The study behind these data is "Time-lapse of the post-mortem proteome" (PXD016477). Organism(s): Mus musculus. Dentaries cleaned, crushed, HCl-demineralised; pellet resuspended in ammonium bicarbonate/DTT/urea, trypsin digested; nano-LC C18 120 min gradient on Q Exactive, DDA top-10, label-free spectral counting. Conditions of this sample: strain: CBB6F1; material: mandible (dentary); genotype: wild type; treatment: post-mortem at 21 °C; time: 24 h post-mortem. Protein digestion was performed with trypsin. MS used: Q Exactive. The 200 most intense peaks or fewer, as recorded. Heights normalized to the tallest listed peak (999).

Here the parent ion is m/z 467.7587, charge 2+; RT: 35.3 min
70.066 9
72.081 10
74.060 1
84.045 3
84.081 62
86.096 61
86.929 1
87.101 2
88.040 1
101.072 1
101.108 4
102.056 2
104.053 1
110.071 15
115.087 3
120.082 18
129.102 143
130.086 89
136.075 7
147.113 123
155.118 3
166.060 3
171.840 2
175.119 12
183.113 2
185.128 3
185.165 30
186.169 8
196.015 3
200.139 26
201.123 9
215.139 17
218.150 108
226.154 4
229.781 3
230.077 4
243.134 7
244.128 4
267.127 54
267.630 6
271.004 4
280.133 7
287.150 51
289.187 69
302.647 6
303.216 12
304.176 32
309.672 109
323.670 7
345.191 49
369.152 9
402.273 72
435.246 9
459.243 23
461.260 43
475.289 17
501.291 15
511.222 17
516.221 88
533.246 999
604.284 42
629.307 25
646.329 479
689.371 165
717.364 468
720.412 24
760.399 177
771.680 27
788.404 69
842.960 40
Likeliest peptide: FRNDIAAK (confidence 0.99)
Molecular formula: C41H67N13O12; Calculated monoisotopic mass: 933.5032 Da; Intensity explained: 81%; Backbone bonds with an ion: 5 of 7; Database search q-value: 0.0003
Ion assignments: 147.113 is y1, 218.150 is y2, 289.187 is y3, 402.273 is y4, 304.176 is b2, 533.246 is b4, 267.127 is b4 2+, 646.329 is b5, 323.670 is b5 2+, 717.364 is b6, 788.404 is b7, 129.102 is y1-H2O, 130.086 is y1-NH3, 200.139 is y2-H2O, 201.123 is y2-NH3, 287.150 is b2-NH3, 516.221 is b4-NH3, 629.307 is b5-NH3, 689.371 is a6, 459.243 is precursor-NH3 2+, 185.128 is internal-IA, 230.077 is internal-ND, 84.081 is immonium K-NH3, 86.096 is immonium L/I, 88.040 is immonium D, 101.108 is immonium K, 120.082 is immonium F, 87.101 is immonium L/I M+1, 267.630 is b4 2+ M+1